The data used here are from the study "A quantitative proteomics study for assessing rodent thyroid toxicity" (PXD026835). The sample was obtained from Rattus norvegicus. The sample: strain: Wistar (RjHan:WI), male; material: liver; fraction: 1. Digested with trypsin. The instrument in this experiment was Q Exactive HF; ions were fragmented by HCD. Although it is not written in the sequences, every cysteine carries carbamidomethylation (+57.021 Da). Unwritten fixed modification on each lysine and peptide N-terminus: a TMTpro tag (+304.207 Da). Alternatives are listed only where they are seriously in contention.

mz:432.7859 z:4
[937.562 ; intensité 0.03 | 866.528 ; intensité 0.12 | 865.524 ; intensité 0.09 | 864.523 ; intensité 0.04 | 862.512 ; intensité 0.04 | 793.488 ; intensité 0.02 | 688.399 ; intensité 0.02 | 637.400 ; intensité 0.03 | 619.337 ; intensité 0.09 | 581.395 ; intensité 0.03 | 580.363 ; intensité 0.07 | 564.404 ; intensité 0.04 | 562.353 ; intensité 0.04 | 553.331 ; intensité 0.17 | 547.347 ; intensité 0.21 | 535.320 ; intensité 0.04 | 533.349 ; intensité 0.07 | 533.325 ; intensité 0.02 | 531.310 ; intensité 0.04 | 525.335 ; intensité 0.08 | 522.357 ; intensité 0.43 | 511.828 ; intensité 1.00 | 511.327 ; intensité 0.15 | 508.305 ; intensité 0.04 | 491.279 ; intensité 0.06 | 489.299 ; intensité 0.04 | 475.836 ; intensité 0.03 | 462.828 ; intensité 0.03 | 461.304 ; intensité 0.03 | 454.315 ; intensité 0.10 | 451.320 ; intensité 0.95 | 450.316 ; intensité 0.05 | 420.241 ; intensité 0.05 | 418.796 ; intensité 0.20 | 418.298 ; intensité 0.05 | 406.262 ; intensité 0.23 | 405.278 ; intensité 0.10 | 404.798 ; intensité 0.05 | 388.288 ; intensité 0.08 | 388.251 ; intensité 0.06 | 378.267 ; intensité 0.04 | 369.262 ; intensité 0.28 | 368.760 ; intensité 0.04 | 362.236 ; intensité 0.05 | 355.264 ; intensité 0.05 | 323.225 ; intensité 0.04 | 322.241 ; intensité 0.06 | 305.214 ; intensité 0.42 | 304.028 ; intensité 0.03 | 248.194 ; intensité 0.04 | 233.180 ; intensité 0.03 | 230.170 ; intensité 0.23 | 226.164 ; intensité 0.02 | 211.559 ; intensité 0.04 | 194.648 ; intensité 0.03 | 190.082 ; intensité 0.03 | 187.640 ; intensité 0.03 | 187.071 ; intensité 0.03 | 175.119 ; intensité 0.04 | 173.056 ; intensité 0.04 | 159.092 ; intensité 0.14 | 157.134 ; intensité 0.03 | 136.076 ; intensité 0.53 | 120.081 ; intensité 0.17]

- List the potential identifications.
  KVADALAK
Probability: 0.99
Other candidates: nothing close

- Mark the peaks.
  511.828 [b4(2+)] | 451.320 [y1] | 522.357 [y2] | 305.214 [intact tag] | 369.262 [b1(2+)] | 547.347 [b5(2+)] | 418.796 [b2(2+)] | 454.315 [b3(2+)] | 187.071 [internal AD] | 226.164 [y1(2+)]